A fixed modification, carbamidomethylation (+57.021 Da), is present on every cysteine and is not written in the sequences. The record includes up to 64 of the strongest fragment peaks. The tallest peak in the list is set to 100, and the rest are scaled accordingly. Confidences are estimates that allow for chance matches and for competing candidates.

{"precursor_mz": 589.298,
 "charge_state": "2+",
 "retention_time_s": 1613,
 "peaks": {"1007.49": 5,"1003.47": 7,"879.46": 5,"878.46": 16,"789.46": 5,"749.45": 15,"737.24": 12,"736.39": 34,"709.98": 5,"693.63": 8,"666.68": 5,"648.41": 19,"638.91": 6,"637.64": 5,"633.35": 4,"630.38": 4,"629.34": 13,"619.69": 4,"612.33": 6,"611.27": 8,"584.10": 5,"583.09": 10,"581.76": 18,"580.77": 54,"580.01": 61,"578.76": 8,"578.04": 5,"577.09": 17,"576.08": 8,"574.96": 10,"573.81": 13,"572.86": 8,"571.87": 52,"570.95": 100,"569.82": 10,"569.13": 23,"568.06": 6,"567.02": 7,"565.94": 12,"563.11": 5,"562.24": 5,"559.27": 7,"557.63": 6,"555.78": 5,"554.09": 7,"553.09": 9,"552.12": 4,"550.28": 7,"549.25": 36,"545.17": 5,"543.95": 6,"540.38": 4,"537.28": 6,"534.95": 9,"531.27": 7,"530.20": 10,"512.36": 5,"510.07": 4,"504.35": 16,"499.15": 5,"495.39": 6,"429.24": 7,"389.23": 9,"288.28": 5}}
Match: (ac)-MNTVLDSSLR - 0.55
Fragment matches: 389.23 [b3], 559.27 [y5-H2O], 577.09 [y5], 578.04 [y5 M+1], 580.01 [p-H2O++], 789.46 [y7], 1003.47 [b9]

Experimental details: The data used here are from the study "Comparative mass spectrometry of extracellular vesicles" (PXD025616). The study covers Homo sapiens and Mus musculus. Digestion: trypsin. The instrument was Orbitrap Fusion Lumos, and the fragmentation method was CID. Expect fragment mass errors of up to 0.5 m/z.